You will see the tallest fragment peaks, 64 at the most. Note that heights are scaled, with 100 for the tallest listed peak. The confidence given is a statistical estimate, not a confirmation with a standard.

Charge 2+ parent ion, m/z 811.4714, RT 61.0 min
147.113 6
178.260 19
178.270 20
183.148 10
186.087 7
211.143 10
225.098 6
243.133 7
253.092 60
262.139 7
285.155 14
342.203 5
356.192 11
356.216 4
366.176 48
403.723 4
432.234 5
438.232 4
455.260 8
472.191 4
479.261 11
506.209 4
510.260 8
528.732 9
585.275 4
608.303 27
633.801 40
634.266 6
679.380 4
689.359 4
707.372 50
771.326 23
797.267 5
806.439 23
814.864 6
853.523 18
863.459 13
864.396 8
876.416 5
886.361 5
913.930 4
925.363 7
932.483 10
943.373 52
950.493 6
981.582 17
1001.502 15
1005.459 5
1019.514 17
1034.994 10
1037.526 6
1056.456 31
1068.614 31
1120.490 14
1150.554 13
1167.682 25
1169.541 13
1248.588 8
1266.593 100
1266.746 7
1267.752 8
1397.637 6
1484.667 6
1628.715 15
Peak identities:
- 853.523: y8
- 981.582: y10
- 1068.614: y11
- 1167.682: y12
- 1266.746: y13
- 186.087: b2
- 285.155: b3
- 356.192: b4
- 455.260: b5
- 438.232: b5-NH3
- 1267.752: y13 isotope
First choice: ANVAVVSGAPLQGLVAR [0.90]
Calculated monoisotopic mass: 1620.9311 Da
Bond coverage: 7 of 16
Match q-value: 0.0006
Measured neutral mass: 1620.928 Da
Order not fixed by the main ion series: A1-N2, G8-A9, P10-R17

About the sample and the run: Digestion: trypsin. Precursors were fragmented using HCD; instrument: Orbitrap Fusion Lumos.